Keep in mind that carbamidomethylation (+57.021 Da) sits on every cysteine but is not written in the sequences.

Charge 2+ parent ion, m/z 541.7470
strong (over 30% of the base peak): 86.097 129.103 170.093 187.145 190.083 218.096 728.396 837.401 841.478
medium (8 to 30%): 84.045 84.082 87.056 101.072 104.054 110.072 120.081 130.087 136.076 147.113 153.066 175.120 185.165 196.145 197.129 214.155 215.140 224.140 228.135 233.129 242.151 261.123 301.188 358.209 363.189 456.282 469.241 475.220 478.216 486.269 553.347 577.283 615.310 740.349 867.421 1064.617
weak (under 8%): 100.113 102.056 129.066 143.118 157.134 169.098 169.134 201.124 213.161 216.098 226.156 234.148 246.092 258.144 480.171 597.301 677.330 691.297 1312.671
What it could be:
- NMPYVDTDK [very high, 99%]
PTMs: none; Molecular formula: C46H71N11O17S; Share of listed intensity explained: 28%; Backbone bonds with an ion: 6 of 8; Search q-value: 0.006; Source protein: Dipeptidyl-peptidase V (SMACR_04565, A0A8S9A5Q7); Residues: 577-585; Species: Sordaria macrospora; Precursor neutral mass: 1081.479 Da
What each peak is:
84.082	imm(K-NH3)
87.056	a1
104.054	imm(M)
129.103	y1-H2O
130.087	y1-NH3
136.076	imm(Y)
147.113	y1
218.096	a2
246.092	b2
363.189	y3
475.220	int(PYVD)
478.216	y4
577.283	y5
691.297	int(PYVDTD)
740.349	y6
837.401	y7

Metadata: Origin (species): Sordaria macrospora. The sample: material: mycelium; medium: Sordaria Westergaard's medium with 50 nM biotin and 40 mg/L arginine; time: 4 days growth; treatment: biotin boost 10 µM, 30 min; extract: biotin affinity purification (Strep-Tactin). Digestion: trypsin. The experiment used Q Exactive HF as its mass spectrometer. Fragment m/z values are singly charged equivalents where a charge could be assigned, and as recorded otherwise.